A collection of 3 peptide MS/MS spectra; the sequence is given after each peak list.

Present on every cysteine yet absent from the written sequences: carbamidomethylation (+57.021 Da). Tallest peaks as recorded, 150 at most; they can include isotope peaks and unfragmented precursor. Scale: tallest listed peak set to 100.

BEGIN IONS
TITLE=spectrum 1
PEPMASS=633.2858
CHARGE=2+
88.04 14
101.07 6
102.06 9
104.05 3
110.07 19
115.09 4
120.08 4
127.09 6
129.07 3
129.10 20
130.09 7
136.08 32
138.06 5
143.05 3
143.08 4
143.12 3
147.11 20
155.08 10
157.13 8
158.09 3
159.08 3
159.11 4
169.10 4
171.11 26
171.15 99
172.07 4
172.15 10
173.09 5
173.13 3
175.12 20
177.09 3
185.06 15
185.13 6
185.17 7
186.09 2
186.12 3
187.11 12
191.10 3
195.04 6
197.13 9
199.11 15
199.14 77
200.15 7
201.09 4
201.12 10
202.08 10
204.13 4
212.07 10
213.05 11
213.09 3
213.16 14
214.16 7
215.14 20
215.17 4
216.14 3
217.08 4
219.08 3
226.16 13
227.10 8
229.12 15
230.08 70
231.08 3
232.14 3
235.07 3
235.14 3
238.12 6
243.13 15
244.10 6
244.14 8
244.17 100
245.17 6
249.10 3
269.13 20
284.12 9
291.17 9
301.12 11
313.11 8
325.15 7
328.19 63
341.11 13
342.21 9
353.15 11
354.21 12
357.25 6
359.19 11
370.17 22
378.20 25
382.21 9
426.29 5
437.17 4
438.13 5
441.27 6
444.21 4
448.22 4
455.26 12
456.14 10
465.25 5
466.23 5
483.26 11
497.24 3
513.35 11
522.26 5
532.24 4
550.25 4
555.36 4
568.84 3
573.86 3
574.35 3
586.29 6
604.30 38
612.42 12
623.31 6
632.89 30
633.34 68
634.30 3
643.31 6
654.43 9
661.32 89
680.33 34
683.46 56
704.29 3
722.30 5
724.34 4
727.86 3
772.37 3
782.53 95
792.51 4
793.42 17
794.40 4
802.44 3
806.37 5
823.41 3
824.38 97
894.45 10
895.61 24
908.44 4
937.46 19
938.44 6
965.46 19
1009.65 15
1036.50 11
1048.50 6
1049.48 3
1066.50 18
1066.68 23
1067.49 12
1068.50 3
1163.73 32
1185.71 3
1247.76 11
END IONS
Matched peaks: 147.11 y1, 244.17 y2, 359.19 y3, 522.26 y4, 623.31 y5, 680.33 y6, 908.44 y8, 965.46 y9, 1036.50 y10, 230.08 b2, 301.12 b3, 129.10 y1-H2O, 130.09 y1-NH3, 226.16 y2-H2O, 212.07 b2-H2O, 213.05 b2-NH3, 341.11 b4-NH3, 456.14 b5-NH3, 88.04 a1, 202.08 a2, 244.10 internal-AGD, 437.17 internal-GTYD, 136.08 imm(Y), 231.08 b2 13C, 245.17 y2 13C
Possible peptides: {"DNAGDLGTYDPK": "very high, 99%"}
Molecular formula: C53H80N14O22; Bond coverage: 9 of 11; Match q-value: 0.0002; Protein match: Monoacyl phosphatidylinositol tetramannoside-binding protein LpqW (SRIMR7_23100, A0ABY3Z419); Protein's organism: Streptomyces rimosus

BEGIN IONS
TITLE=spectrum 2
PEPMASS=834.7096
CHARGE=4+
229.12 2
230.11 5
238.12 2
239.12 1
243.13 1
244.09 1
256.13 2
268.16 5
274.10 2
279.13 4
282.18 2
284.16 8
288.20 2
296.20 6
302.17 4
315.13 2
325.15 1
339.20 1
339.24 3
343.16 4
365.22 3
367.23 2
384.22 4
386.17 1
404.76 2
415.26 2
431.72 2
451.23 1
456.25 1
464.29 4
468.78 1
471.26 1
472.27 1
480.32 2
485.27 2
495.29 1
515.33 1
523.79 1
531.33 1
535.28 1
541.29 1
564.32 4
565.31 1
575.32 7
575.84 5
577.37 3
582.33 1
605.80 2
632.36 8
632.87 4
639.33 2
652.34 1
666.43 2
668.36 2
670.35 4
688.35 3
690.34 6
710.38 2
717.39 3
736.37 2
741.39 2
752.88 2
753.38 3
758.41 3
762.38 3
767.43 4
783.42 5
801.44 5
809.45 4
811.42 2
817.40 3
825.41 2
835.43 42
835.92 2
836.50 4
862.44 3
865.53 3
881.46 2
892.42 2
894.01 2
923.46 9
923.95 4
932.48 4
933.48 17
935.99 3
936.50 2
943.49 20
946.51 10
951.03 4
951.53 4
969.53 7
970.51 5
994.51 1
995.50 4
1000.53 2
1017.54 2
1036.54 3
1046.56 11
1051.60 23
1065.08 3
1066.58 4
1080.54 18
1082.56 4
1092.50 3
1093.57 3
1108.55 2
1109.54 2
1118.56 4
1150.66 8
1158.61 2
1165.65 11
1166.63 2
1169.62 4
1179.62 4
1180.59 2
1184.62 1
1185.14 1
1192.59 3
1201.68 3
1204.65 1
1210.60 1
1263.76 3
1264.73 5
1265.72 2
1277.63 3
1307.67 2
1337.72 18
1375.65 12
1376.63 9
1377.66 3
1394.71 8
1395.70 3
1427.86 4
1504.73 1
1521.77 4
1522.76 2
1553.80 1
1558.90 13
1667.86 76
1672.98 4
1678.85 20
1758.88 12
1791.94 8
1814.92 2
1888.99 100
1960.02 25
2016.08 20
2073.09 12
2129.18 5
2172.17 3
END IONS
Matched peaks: 288.20 y2, 575.32 y5, 690.34 y6, 892.42 y8, 1092.50 y10, 1375.65 y13, 1758.88 y17, 923.46 y18^2, 1036.54 y20^2, 666.43 b6, 404.76 b8^2, 865.53 b9, 468.78 b10^2, 1051.60 b11, 1150.66 b12, 575.84 b12^2, 1263.76 b13
Possible peptides: {"RLPSLVAAGADVLLISPSAKPSVEAMADTGEIR at M+1": "high, 90%"}
Molecular formula: C145H248N40O47S; Bond coverage: 15 of 32

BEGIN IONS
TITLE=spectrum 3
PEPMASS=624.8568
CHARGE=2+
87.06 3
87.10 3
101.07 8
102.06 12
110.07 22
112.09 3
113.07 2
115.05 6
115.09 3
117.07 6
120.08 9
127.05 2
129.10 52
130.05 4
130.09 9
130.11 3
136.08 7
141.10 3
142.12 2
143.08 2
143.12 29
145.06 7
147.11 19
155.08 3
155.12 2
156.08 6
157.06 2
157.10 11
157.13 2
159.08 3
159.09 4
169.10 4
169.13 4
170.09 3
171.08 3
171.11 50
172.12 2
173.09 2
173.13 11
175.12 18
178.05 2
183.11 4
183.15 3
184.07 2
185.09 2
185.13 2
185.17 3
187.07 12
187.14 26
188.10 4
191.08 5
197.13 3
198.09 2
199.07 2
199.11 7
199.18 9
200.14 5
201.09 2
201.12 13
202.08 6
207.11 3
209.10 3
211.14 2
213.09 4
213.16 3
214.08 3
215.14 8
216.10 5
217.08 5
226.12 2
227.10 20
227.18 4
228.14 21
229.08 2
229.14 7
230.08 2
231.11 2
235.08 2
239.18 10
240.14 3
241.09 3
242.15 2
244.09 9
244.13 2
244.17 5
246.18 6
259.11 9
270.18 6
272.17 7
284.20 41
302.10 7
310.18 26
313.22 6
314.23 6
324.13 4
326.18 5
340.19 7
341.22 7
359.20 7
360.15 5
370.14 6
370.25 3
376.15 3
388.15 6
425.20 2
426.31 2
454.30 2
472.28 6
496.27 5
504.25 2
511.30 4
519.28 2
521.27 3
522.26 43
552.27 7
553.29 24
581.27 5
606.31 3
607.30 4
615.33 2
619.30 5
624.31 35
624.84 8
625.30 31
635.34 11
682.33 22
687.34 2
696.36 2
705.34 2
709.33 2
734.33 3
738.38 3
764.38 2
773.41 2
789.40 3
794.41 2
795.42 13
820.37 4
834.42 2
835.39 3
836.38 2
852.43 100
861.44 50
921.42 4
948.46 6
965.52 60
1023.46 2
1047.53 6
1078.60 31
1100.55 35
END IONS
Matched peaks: 175.12 y1, 272.17 y2, 359.20 y3, 496.27 y4, 553.29 y5, 682.33 y6, 795.42 y7, 852.43 y8, 965.52 y9, 1078.60 y10, 171.11 b2, 284.20 b3, 454.30 b5, 834.42 y8-H2O, 143.12 a2, 426.31 a5, 324.13 internal-EGH, 102.06 imm(E), 110.07 imm(H), 112.09 imm(R-NH3), 172.12 b2 13C
Possible peptides: {"AVLLGLEGHSPR": "very high, 99%"}
Molecular formula: C55H93N17O16; Bond coverage: 10 of 11; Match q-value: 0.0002; Protein match: L-serine dehydratase (sdaA, A0ABY3YXR7); Protein's organism: Streptomyces rimosus

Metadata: The material is from Streptomyces rimosus subsp. rimosus. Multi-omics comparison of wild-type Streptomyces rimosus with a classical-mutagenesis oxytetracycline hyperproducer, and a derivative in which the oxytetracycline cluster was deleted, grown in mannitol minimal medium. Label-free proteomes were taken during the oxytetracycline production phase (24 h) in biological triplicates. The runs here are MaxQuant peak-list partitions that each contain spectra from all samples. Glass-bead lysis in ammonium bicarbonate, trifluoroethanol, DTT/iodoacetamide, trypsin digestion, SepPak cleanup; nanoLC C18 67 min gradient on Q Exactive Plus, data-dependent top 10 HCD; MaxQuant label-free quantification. The digest was prepared with trypsin. Fragment m/z values are singly charged equivalents where a charge could be assigned, and as recorded otherwise.